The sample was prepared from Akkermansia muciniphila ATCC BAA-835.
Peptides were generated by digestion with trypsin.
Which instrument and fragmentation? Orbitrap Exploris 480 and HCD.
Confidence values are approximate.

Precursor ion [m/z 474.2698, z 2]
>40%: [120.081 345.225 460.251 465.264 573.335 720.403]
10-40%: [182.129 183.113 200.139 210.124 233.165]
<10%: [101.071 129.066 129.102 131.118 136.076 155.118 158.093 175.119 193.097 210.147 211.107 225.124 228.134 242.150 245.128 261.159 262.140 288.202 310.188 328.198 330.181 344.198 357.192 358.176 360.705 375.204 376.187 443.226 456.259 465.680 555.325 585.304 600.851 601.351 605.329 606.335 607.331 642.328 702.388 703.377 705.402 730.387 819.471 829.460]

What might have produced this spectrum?
1. QVFLDGLR, almost certain, 99%

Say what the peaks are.
y1	175.119
y2	288.202
y3	345.225
y4	460.251
y5	573.335
y6	720.403
y6++	360.705
y7	819.471
b2	228.134
b3	375.204
y1-NH3	158.093
y3-NH3	328.198
y4-NH3	443.226
y5-H2O	555.325
y6-H2O	702.388
y6-NH3	703.377
b2-H2O	210.124
b2-NH3	211.107
b3-H2O	357.192
b3-NH3	358.176
b5-H2O	585.304
b6-H2O	642.328
a1	101.071
a2	200.139
precursor-H2O++	465.264
internal-FL-CO	233.165
internal-FL	261.159
internal-FLD	376.187
imm F	120.081

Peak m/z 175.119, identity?
Ion y1 is the peak at m/z 175.119: the last residue (R), charge 1+.

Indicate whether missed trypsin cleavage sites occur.
None present.